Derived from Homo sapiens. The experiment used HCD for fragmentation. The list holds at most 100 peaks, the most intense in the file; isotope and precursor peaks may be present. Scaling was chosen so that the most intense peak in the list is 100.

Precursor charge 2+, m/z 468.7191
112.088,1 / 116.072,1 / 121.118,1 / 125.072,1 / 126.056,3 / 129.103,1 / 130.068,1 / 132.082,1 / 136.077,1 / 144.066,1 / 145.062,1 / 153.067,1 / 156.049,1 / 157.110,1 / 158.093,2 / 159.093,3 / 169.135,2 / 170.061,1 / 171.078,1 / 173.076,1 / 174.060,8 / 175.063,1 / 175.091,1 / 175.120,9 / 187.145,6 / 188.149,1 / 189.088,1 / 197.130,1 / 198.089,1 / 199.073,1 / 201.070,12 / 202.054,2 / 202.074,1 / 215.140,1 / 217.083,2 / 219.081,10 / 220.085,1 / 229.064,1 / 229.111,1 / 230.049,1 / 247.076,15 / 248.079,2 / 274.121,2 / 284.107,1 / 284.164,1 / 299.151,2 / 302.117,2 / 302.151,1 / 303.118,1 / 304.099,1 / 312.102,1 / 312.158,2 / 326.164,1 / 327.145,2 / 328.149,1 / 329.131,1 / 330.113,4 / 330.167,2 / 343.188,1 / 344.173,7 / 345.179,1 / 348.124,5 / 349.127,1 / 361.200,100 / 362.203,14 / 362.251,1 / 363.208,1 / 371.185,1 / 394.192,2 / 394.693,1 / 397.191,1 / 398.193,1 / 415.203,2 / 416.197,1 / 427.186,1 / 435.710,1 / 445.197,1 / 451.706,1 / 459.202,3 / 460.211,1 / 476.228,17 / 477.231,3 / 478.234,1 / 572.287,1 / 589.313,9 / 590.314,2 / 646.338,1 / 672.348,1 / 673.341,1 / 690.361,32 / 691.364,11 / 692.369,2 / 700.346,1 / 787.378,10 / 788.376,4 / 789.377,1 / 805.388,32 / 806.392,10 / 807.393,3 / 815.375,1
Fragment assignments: 175.12 [y1+ +R], 361.20 [y2+ +W], 476.23 [y3+ +D], 589.31 [y4+ +I], 690.36 [y5+ +T], 805.39 [y6+ +D], 247.08 [b2+ +MD], 348.12 [b3+ +T], 157.11 [y1-H2O+], 158.09 [y1-NH3+], 343.19 [y2-H2O+], 344.17 [y2-NH3+], 459.20 [y3-NH3+], 572.29 [y4-NH3+], 672.35 [y5-H2O+], 787.38 [y6-H2O+], 394.19 [y6-H2O++], 229.06 [b2-H2O+], 330.11 [b3-H2O+], 219.08 [a2+], 187.15 [int. TI-CO], 189.09 [int. DT-CO], 197.13 [int. TI-H2O], 199.07 [int. DT-H2O], 215.14 [int. TI], 217.08 [int. DT], 274.12 [int. DW-CO], 302.12 [int. DW], 312.16 [int. DTI-H2O], 330.17 [int. DTI], 415.20 [int. IDW], 445.20 [int. DTID], 112.09 [R-NH3 immonium], 159.09 [W immonium], 188.15 [int. TI-CO 13C], 220.09 [a2+ 13C], 248.08 [b2+ 13C], 303.12 [int. DW 13C], 345.18 [y2-NH3+ 13C], 349.13 [b3+ 13C], 362.20 [y2+ 13C], 363.21 [y2+ 13C2], 394.69 [y6-H2O++ 13C], 477.23 [y3+ 13C], 478.23 [y3+ 13C2], 590.31 [y4+ 13C], 691.36 [y5+ 13C], 692.37 [y5+ 13C2], 788.38 [y6-H2O+ 13C], 789.38 [y6-H2O+ 13C2], 806.39 [y6+ 13C], 807.39 [y6+ 13C2]
Candidate: MDTIDWR, probability 0.99
PTMs: none
Formula: C40H61N11O13S
Mass error: +7.0 ppm
Share of listed intensity explained: 86%
Species: Homo sapiens
Neutral mass: 935.424 Da
Order taken from the database: none